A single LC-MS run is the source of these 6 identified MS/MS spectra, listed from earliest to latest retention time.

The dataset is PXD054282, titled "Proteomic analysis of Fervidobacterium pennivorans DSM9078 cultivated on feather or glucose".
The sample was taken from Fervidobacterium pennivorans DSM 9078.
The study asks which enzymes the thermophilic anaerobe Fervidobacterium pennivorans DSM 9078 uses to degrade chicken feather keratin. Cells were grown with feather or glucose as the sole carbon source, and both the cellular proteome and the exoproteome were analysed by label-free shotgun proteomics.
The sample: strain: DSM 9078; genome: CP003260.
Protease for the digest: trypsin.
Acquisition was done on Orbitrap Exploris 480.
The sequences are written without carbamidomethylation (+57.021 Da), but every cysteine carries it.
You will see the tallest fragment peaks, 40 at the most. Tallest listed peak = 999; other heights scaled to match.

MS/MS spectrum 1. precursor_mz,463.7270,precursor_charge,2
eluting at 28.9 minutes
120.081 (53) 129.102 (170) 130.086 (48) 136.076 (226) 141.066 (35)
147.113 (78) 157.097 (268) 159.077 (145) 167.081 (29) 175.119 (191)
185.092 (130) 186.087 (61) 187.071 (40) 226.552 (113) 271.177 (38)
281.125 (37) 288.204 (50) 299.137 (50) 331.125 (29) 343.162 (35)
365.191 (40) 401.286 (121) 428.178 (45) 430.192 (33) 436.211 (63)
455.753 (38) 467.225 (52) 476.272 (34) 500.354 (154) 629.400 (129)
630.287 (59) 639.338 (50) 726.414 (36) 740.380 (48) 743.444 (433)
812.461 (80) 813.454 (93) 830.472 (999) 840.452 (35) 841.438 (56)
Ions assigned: Imm-Y = 136.076, y1-18 = 129.102, a2 = 159.077, y1 = 147.113, y5 = 639.338, y1-17 = 130.086, y6 = 740.380, b2 = 187.071, y4 = 476.272
Rank 1: DATYESLK (prob. 98%)
Mods: none | Monoisotopic mass: 925.4393 Da | Intensity explained: 19% | Bonds covered: 4 of 7 | Source protein: Aminotransferase (Ferpe_1560, H9UDN4) | Stretches of unproven order: D1-A2, E5-L7
Probable second peptide in the scan: PSNEVIIR (2+, m/z 464.27): y1 = 175.119, b2 = 185.092, y2 = 288.204, b3 = 299.137, y3 = 401.286, b4 = 428.178, y4 = 500.354, y5 = 629.400, y6 = 743.444, y7 = 830.472

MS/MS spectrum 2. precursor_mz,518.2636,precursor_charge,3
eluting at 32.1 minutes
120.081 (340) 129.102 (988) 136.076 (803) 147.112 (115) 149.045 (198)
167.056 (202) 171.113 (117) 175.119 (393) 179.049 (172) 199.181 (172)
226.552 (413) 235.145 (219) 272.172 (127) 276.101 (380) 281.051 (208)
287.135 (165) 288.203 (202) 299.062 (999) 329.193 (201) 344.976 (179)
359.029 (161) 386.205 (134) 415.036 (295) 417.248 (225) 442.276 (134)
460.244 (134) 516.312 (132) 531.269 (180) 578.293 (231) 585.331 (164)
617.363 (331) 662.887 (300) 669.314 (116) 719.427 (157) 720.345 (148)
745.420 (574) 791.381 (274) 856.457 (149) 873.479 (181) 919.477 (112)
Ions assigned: Imm-Y = 136.076, y1 = 175.119, y7 = 791.381, a2 = 235.145, y4-18 = 531.269, y6 = 720.345, y8^2 = 460.244, y2 = 272.172, y8 = 919.477
Rank 1: VYEELKANGYNPR (prob. 90%)
Mods: none | Monoisotopic mass: 1551.7682 Da | Intensity explained: 22% | Bonds covered: 5 of 12 | Source protein: PLP-dependent enzyme possibly involved in cell wall biogenesis (Ferpe_1104, H9UCG5) | Stretches of unproven order: V1-L5, N8-N11

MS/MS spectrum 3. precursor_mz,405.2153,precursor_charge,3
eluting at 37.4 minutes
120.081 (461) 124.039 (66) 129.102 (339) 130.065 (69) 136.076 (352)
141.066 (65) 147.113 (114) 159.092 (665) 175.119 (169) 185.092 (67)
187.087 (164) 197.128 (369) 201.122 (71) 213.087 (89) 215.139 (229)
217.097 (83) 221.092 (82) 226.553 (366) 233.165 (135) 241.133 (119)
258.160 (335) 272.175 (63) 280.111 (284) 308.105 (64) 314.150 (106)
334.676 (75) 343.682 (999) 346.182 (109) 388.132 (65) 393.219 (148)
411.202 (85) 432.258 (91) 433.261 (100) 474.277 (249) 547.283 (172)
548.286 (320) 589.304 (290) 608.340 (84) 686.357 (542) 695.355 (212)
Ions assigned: y6^2 = 343.682, Imm-W = 159.092, y6 = 686.357, int VP = 197.128, y5 = 589.304, y4 = 474.277, a2 = 215.139, y1 = 175.119, y7^2 = 393.219, y3 = 346.182, int PD = 213.087, b3-18 = 411.202, y6-18^2 = 334.676, int PD-28 = 185.092
Rank 1: ELWVPDKNGR (prob. 99%)
Mods: none | Monoisotopic mass: 1212.6251 Da | Intensity explained: 48% | Bonds covered: 6 of 9 | Source protein: Aldose 1-epimerase (Ferpe_1907, H9UEL3) | Stretches of unproven order: E1-W3, N8-G9

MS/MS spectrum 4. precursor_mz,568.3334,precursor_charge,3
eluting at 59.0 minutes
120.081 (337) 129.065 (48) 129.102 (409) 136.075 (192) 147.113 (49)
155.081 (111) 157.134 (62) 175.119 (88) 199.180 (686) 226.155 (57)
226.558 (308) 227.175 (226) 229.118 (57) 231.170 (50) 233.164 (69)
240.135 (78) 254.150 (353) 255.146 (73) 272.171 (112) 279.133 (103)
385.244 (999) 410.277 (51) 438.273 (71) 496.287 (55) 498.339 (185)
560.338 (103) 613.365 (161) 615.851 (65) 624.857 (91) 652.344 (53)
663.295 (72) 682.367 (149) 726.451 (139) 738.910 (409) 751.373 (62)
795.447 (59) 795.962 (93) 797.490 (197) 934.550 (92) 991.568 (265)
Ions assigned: a2 = 199.180, y13^2 = 738.910, y9 = 991.568, b2 = 227.175, y7 = 797.490, y4 = 498.339, y5 = 613.365, y12^2 = 682.367, y6 = 726.451, y2 = 272.171, y10^2 = 560.338, y8 = 934.550, y11^2 = 624.857, y1 = 175.119, y2-17 = 255.146, y11-18^2 = 615.851, y14^2 = 795.447, int LD = 229.118, y9^2 = 496.287
Rank 1: IILDEKGHAIDIIPR (prob. 99%)
Mods: none | Monoisotopic mass: 1701.9778 Da | Intensity explained: 47% | Bonds covered: 13 of 14 | Source protein: Ribonuclease R (rnr, H9UB40) | Stretches of unproven order: none

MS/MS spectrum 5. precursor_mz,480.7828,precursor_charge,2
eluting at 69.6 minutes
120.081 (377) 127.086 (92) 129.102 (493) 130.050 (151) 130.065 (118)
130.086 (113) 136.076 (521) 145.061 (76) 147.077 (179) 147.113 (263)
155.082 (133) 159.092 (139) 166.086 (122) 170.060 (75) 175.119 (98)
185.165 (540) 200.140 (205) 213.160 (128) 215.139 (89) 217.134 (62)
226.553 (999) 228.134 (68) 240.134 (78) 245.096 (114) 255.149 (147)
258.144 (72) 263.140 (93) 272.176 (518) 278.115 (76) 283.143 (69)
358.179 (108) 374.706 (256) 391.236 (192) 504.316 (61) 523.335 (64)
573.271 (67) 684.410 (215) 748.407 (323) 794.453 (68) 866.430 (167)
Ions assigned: a2 = 185.165, y1-18 = 129.102, Imm-F = 120.081, y6 = 748.407, y1 = 147.113, y6^2 = 374.706, y6-64 = 684.410, y3 = 391.236, b2 = 213.160, y1-17 = 130.086, int IPM(ox) = 358.179, y4 = 504.316
Rank 1: VIPM(ox)LPFK (prob. 95%)
Mods: oxidation on M4 | Monoisotopic mass: 959.5514 Da | Intensity explained: 40% | Bonds covered: 4 of 7 | Source protein: Ribonuclease R (rnr, H9UB40) | Stretches of unproven order: V1-I2, P3-M4, P6-F7

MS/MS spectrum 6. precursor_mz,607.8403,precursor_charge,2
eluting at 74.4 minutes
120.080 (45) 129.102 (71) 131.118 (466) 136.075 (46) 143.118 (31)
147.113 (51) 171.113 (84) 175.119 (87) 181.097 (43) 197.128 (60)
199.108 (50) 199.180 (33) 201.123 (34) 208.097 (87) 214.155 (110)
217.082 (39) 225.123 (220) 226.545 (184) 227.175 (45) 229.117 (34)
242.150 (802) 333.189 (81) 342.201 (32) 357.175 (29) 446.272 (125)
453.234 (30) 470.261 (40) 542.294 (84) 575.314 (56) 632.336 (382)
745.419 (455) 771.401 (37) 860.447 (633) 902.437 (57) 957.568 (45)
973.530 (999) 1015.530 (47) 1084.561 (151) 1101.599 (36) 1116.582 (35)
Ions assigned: y9 = 973.530, b2 = 242.150, y8 = 860.447, y7 = 745.419, y6 = 632.336, b2-17 = 225.123, y10-17 = 1084.561, y4 = 446.272, a2 = 214.155, y1 = 175.119, y10-18^2 = 542.294, int LG = 171.113, y3 = 333.189, y5 = 575.314, b4 = 470.261, y10 = 1101.599, int ID = 229.117, int ID-28 = 201.123, int IDL = 342.201, int LG-28 = 143.118, b4-17 = 453.234, int QID = 357.175
Rank 1: LQIDLGELGTR (prob. 99%)
Mods: none | Monoisotopic mass: 1213.6667 Da | Intensity explained: 76% | Bonds covered: 9 of 10 | Source protein: Methionine--tRNA ligase (metG, H9UC66) | Stretches of unproven order: G9-T10